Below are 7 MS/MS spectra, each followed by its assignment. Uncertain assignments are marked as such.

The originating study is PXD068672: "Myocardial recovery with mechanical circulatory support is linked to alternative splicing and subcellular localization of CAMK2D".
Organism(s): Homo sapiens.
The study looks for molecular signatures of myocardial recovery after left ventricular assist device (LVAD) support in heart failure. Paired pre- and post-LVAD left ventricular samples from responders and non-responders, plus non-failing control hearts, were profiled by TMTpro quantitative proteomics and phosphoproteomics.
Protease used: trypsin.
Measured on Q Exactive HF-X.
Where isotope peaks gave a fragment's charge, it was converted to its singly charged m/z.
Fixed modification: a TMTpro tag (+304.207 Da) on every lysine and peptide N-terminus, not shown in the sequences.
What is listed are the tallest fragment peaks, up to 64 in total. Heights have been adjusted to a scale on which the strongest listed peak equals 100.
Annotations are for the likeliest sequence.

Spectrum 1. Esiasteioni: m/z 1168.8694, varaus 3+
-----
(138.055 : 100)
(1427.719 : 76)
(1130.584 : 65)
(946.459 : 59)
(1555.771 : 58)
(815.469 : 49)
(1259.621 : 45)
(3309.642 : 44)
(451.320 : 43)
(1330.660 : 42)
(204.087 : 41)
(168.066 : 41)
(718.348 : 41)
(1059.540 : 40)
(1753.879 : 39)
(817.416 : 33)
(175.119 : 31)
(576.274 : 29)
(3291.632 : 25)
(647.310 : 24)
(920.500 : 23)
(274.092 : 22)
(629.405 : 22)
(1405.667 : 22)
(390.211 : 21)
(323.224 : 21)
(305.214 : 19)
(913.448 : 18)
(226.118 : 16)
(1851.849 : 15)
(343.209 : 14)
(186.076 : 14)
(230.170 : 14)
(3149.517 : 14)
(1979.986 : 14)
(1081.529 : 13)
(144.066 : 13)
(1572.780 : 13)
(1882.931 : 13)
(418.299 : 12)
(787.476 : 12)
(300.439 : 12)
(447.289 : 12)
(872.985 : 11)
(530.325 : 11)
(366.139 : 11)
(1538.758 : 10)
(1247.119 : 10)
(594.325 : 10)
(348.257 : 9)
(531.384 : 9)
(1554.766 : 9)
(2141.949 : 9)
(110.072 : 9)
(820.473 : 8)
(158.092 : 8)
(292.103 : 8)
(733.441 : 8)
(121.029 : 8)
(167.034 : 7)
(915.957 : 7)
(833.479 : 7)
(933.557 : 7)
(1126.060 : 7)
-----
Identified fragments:
158.092,y1-NH3
175.119,y1
226.118,int PQ
305.214,tag ion
390.211,y4
576.274,y6
629.405,b3-H3PO4
647.310,y7
718.348,y8
815.469,b5-H3PO4
817.416,y9
913.448,b5
946.459,y10
1059.540,y11
1130.584,y12
1259.621,y13
1330.660,y14
1427.719,b11-H3PO4
1538.758,y16-NH3
1555.771,y16
1851.849,b15-H3PO4
Peptide candidates: {"RVS(ph)GEPQQSGDGSLS(ph)PQAEAIEVAAGESAGR": "strong, 85%", "RVS(ph)GEPQQSGDGS(ph)LSPQAEAIEVAAGESAGR": "very weak, 10%"}
Formula: C131[13C]7H229N41[15N]2O59P2; Share of listed intensity explained: 49%; From protein: Chloride intracellular channel protein 6 (CLIC6, Q96NY7); Position in protein: 291-321

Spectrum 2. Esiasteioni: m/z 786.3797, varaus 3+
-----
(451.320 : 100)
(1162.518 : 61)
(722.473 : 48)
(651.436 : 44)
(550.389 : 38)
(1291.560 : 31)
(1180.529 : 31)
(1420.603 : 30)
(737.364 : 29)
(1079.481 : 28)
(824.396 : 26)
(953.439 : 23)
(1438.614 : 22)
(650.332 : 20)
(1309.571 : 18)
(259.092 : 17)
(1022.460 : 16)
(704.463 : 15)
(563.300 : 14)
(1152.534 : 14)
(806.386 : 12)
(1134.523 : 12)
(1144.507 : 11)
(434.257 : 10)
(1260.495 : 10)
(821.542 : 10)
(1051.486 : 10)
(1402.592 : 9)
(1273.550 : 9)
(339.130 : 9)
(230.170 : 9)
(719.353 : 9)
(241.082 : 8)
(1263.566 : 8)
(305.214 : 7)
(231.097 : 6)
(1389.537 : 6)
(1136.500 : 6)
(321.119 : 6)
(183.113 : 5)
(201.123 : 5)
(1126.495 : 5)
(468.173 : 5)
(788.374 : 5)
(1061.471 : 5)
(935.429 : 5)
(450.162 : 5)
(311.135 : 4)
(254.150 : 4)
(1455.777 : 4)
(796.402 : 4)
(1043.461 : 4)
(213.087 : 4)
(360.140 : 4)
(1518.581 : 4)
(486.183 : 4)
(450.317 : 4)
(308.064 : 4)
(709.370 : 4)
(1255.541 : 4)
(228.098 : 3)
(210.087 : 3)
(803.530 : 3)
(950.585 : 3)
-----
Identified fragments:
183.113,int TV-H2O
201.123,int TV
213.087,int TE-H2O
231.097,int TE
241.082,int EE-H2O
259.092,int EE
305.214,tag ion
360.140,int TEE
434.257,b1
451.320,y1
550.389,y2
563.300,b2
650.332,b3
651.436,y3
704.463,y4-H2O
709.370,a4
719.353,b4-H2O
722.473,y4
737.364,b4
796.402,a5
803.530,y5-H2O
806.386,b5-H2O
821.542,y5
824.396,b5
935.429,b6-H2O
950.585,y6
953.439,b6
1022.460,b7-H3PO4
1079.481,b8-H3PO4
1180.529,b9-H3PO4
1260.495,b9-H2O
1309.571,b10-H3PO4
1389.537,b10-H2O
1438.614,b11-H3PO4
1518.581,b11-H2O
Peptide candidates: {"EESSSES(ph)GTEEVATVK": "strong, 95%", "EESSSESGT(ph)EEVATVK": "very weak, 5%"}
Formula: C82[13C]14H160N19[15N]4O42P; Share of listed intensity explained: 68%; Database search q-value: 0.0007; From protein: Titin (TTN, Q8WZ42); Position in protein: 4260-4275

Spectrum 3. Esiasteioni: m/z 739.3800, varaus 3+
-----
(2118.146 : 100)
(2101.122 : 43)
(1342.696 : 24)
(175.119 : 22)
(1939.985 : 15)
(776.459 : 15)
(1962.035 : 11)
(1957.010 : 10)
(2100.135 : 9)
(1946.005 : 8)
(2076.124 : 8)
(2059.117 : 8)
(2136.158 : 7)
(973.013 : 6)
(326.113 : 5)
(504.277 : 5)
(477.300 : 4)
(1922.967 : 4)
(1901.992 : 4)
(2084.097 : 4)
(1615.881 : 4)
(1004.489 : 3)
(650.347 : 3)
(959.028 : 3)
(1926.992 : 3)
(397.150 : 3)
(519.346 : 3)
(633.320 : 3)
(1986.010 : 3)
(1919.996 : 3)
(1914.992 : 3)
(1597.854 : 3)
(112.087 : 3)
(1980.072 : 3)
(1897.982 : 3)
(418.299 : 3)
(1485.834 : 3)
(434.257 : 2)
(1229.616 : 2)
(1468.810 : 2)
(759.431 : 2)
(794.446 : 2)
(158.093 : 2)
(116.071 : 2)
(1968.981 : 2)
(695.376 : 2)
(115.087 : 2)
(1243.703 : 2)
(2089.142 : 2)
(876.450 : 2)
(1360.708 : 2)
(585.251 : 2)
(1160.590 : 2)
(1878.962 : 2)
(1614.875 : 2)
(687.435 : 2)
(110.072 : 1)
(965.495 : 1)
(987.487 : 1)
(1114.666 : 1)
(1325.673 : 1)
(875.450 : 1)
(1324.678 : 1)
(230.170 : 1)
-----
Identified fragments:
112.087,immonium R-NH3
158.093,y1-NH3
175.119,y1
418.299,b1
504.277,y4
633.320,y5
759.431,b4-NH3
776.459,b4
875.450,y7
1004.489,y8
1114.666,b7-H3PO4
1160.590,y9
1229.616,y10-H3PO4
1243.703,b8-H3PO4
1342.696,y11-H3PO4
1485.834,b10-H3PO4
1614.875,b11-H3PO4
Peptide candidates: {"LRSDLS(ph)RELEEISER": "very strong, 99%"}
Formula: C83[13C]7H156N25[15N]2O35P; Share of listed intensity explained: 23%

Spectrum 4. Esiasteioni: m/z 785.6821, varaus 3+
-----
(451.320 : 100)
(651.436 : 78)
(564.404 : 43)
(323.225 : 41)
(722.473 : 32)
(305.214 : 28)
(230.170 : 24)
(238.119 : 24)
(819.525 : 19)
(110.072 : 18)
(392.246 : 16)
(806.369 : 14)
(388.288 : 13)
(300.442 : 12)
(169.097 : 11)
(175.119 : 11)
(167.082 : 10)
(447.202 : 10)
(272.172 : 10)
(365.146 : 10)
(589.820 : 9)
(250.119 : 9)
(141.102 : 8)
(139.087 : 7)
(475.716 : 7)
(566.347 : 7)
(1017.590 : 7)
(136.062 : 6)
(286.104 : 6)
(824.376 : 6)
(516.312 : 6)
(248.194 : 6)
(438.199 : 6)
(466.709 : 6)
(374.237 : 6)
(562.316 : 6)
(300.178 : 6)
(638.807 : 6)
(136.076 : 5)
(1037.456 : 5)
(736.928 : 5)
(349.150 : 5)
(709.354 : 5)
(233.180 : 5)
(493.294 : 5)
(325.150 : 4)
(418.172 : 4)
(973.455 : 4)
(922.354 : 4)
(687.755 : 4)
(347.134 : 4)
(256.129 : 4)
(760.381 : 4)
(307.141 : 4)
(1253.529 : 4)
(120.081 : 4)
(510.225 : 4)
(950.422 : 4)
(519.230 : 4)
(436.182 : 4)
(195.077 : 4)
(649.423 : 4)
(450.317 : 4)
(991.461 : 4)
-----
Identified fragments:
141.102,int PA-CO
169.097,int PA
238.119,int PAS-H2O
256.129,int PAS
305.214,tag ion
392.246,b1
451.320,y1
493.294,b2
562.316,b3-H3PO4
564.404,y2
651.436,y3
709.354,b4-H3PO4
722.473,y4
819.525,y5
824.376,b5-H3PO4
922.354,b5
1017.590,y7-H3PO4
Peptide candidates: {"STS(ph)M(ox)DSGSSES(ph)PASLK": "weak, 60%", "STS(ph)M(ox)DS(ph)GSSESPASLK": "very weak, 15%", "STS(ph)M(ox)DSGSS(ph)ESPASLK": "very weak, 10%", "STS(ph)M(ox)DSGS(ph)SESPASLK": "very weak, 10%"}
From protein: Intersectin-1 (ITSN1, Q15811); Position in protein: 976-991

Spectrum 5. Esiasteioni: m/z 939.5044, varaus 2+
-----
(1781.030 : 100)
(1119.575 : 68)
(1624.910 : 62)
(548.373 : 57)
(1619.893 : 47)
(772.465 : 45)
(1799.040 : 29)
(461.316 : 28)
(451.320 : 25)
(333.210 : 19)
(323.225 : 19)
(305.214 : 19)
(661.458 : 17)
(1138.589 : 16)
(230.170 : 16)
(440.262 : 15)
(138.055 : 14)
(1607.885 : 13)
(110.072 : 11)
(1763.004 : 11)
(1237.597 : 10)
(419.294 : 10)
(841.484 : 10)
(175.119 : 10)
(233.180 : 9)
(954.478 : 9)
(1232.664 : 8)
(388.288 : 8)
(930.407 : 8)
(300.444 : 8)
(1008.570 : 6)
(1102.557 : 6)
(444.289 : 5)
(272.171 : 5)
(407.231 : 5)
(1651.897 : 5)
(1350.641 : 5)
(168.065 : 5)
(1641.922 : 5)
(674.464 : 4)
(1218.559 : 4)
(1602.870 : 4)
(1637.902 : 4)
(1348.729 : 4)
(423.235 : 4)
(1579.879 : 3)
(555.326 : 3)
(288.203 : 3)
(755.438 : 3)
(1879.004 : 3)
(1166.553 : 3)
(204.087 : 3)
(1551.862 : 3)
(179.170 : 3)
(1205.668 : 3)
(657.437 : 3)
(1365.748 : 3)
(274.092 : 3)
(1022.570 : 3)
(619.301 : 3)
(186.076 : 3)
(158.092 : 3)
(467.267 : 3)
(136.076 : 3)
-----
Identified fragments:
136.076,immonium Y
305.214,tag ion
451.320,y1
461.316,b1
548.373,y2
657.437,b3
661.458,y3
755.438,b4-NH3
772.465,b4
841.484,b5-H3PO4
1008.570,y6-H3PO4
1119.575,b7-H3PO4
1232.664,b8-H3PO4
Peptide candidates: {"RPVDS(ph)YDIPK": "very strong, 99%"}
Formula: C69[13C]14H135N16[15N]4O26P; Share of listed intensity explained: 35%; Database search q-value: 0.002; From protein: LIM domain only protein 7 (LMO7, Q8WWI1); Position in protein: 1396-1405

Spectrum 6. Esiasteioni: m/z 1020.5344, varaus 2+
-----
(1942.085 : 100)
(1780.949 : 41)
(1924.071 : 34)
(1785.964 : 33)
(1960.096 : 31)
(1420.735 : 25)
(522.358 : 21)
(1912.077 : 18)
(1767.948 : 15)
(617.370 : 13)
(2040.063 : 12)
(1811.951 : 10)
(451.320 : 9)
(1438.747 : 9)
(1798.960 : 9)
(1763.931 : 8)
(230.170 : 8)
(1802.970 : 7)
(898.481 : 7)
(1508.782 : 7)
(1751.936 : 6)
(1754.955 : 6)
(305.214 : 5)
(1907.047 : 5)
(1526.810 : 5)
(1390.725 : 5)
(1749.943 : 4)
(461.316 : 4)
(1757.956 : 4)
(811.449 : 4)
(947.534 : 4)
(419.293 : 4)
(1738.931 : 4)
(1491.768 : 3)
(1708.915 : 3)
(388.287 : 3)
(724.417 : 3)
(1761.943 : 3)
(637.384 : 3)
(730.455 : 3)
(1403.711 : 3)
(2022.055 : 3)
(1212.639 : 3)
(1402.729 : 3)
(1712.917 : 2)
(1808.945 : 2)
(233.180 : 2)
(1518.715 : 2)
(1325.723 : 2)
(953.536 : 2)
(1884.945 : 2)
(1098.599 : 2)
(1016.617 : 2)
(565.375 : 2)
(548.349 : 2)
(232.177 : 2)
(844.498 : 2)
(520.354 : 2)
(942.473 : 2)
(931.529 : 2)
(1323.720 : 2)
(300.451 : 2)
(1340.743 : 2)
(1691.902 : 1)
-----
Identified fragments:
305.214,tag ion
451.320,y1
461.316,b1
520.354,a2
522.358,y2
548.349,b2
617.370,b3-H3PO4
637.384,y3
724.417,y4
730.455,b4-H3PO4
811.449,y5
844.498,b5-H3PO4
898.481,y6
931.529,b6-H3PO4
942.473,b5
1098.599,y8
1212.639,y9
1325.723,y10
1420.735,b11-H3PO4
1491.768,b12-H3PO4
1518.715,b11
2040.063,prec
Peptide candidates: {"RSS(ph)LNSISSSDAK": "strong, 95%"}
Formula: C69[13C]14H145N20[15N]4O32P; Share of listed intensity explained: 24%; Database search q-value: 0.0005; From protein: Dual specificity calcium/calmodulin-dependent 3',5'-cyclic nucleotide phosphodiesterase 1C (PDE1C, Q14123); Position in protein: 467-479

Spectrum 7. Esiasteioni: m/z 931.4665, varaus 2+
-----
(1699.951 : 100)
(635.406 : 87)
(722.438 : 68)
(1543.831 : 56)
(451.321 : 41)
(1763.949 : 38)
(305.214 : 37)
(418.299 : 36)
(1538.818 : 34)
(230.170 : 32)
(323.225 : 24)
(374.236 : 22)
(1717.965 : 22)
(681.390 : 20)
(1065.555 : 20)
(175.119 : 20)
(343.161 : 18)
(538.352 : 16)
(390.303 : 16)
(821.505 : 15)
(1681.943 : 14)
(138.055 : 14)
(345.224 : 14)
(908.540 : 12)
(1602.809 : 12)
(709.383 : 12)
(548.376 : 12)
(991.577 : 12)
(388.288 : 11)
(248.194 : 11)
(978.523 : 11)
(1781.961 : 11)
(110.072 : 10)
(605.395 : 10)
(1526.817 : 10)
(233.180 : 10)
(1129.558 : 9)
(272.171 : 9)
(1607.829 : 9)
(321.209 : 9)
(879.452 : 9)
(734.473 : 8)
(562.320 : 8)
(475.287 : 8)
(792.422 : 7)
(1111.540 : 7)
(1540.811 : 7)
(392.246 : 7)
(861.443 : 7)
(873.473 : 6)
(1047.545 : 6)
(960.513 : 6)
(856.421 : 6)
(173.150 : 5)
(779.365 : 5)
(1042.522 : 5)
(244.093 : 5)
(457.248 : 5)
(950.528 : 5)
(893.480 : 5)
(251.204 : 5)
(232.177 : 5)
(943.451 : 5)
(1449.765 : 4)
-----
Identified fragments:
305.214,tag ion
392.246,b1
451.321,y1
475.287,b2-H2O
538.352,y2
562.320,b3-H3PO4
635.406,y3
709.383,b4-H3PO4
722.438,y4
821.505,y5
856.421,b5-H3PO4
908.540,y6
943.451,b6-H3PO4
991.577,y7-CH4SO
1042.522,b7-H3PO4
1129.558,b8-H3PO4
Peptide candidates: {"STS(ph)FM(ox)SVSPSK": "weak, 45%", "ST(ph)SFM(ox)SVSPSK": "weak, 45%", "S(ph)TSFM(ox)SVSPSK": "very weak, 5%"}
From protein: DEP domain-containing mTOR-interacting protein (DEPTOR, Q8TB45); Position in protein: 258-268